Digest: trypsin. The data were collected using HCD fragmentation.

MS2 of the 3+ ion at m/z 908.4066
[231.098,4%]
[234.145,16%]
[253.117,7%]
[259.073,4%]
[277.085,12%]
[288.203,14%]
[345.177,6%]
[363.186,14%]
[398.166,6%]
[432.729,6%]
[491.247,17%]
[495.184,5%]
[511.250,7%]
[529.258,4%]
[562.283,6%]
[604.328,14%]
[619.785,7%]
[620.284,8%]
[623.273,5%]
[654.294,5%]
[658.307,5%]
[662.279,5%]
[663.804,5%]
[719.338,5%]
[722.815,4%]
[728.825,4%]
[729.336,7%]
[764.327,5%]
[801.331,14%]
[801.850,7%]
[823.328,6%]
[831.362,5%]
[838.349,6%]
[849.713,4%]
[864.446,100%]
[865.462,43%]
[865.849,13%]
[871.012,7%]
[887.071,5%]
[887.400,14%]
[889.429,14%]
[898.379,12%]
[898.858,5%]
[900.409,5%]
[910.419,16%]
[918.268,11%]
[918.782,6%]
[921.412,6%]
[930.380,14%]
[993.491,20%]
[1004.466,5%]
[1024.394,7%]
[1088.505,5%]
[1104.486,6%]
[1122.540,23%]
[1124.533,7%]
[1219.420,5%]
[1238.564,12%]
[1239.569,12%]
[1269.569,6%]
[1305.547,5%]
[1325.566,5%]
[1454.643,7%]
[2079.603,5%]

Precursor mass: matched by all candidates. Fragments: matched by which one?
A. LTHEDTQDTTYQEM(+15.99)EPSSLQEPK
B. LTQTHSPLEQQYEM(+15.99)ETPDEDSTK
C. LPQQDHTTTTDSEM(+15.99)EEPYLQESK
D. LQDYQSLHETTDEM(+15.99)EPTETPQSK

Candidate C. A count of matched b and y ions gives 1 for A, 1 for B, 18 for C and 3 for D.

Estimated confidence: very strong
Peaks accounted for: 234.145 y2, 259.073 internal EM(+15.99)-18, 277.085 internal EM(+15.99), 345.177 y3-18, 363.186 y3, 432.729 y7^2, 491.247 y4, 562.283 b10^2, 604.328 y5, 619.785 b11^2, 620.284 b11^2 isotope, 654.294 b12-18^2, 719.338 b6, 801.331 b14^2, 864.446 y7, 865.849 b15^2, 887.071 p-64^3, 887.400 p-64^3 isotope, 930.380 b16^2, 993.491 y8, 1004.466 b9-18, 1122.540 y9, 1238.564 b11, 1239.569 b11 isotope, 1269.569 y10, 1305.547 y22^2, 1454.643 b13